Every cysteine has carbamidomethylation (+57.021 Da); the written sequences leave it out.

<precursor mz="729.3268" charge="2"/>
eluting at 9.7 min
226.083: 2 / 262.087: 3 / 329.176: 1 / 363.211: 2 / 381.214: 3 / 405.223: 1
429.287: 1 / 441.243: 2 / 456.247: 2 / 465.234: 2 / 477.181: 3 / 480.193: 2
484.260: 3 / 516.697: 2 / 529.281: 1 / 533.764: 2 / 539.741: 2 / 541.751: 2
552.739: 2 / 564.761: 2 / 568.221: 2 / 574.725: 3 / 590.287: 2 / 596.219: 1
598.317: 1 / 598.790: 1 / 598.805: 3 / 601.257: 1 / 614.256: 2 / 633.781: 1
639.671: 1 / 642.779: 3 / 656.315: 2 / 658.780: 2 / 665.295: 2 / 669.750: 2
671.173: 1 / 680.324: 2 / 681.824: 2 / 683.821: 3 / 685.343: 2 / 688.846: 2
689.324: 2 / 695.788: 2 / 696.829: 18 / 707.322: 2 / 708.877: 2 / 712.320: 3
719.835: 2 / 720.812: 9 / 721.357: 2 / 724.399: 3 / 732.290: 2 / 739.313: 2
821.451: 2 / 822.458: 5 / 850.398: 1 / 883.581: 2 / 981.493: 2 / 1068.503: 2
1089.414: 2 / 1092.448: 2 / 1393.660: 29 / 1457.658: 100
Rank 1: M[Oxidation]NQSCPNKTSFK (fairly confident, 90%)
Formula: C59H96N18O21S2 | Calculated monoisotopic mass: 1456.6439 Da | Precursor mass error: -3.3 ppm | Cleavages seen: 6 of 11 | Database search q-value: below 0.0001 | Source protein: 6,7-dimethyl-8-ribityllumazine synthase 2 (ribH2, P61711) | Position in protein: 1-12 | Precursor neutral mass: 1456.639 Da | Residues the ladder does not order: M1-N2, N7-T9, S10-K12
Explained peaks:
381.214 → y3
724.399 → y6
821.451 → y7
981.493 → y8
1068.503 → y9
598.790 → y10++
262.087 → b2
477.181 → b4
465.234 → y4-NH3
590.287 → y10-NH3++
480.193 → b8-NH3++
720.812 → parent-NH3++
1457.658 → parent

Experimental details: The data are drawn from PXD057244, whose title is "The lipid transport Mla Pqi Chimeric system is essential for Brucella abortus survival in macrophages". Sample species: Brucella abortus. The sample: material: cell lysate; extract: Strep-tag affinity pull-down of MpcA (MagStrep XT beads). The digest was prepared with trypsin. Data acquired on timsTOF Pro.